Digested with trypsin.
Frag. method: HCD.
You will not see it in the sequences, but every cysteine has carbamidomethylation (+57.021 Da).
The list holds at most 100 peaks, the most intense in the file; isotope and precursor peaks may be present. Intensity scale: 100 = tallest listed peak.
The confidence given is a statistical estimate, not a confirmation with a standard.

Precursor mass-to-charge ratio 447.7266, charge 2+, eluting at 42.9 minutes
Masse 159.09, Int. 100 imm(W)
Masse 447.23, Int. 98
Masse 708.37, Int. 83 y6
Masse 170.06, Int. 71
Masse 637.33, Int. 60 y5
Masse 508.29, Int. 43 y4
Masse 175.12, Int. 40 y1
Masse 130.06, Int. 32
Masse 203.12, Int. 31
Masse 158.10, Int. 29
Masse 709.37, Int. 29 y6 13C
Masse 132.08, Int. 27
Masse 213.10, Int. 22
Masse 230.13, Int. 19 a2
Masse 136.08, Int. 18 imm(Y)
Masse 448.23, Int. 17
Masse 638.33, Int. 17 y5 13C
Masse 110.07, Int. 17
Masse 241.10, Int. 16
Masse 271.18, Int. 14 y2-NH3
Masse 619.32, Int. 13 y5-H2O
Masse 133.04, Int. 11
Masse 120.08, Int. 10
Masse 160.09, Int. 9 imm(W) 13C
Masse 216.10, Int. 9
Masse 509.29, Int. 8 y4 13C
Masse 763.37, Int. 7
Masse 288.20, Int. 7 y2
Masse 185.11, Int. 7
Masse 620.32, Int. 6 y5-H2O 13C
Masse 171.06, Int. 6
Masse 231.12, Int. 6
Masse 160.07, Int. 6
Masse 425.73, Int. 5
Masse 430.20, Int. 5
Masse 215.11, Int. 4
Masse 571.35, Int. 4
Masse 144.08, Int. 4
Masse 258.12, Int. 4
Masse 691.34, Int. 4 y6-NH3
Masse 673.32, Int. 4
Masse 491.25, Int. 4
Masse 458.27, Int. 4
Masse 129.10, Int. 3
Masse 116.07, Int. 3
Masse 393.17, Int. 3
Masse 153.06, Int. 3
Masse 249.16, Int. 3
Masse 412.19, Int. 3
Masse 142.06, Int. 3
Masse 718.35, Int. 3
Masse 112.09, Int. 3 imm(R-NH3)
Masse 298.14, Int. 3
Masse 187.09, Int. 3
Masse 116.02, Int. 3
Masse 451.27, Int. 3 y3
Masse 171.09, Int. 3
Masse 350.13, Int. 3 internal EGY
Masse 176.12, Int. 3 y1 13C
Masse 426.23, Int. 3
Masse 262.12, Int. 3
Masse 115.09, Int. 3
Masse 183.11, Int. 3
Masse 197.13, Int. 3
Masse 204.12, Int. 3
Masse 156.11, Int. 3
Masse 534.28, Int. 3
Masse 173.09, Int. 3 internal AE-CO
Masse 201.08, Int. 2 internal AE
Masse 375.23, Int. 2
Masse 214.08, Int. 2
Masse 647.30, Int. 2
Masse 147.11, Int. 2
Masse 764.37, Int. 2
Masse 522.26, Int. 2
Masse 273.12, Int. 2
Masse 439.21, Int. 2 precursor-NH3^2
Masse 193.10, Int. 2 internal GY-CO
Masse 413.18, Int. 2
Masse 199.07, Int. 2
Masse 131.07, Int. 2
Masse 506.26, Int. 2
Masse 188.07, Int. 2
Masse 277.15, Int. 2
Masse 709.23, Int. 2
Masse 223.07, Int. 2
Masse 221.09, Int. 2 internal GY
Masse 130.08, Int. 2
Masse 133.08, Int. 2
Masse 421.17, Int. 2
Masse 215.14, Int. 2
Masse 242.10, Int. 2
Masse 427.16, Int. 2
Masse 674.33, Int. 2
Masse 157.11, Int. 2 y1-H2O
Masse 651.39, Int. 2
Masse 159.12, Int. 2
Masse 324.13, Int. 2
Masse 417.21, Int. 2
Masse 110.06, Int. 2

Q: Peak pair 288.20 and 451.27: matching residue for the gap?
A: They sit 163.07 apart, and that matches tyrosine (Y) (residue mass 163.06).

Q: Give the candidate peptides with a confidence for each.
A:
- WAEGYLR (confident)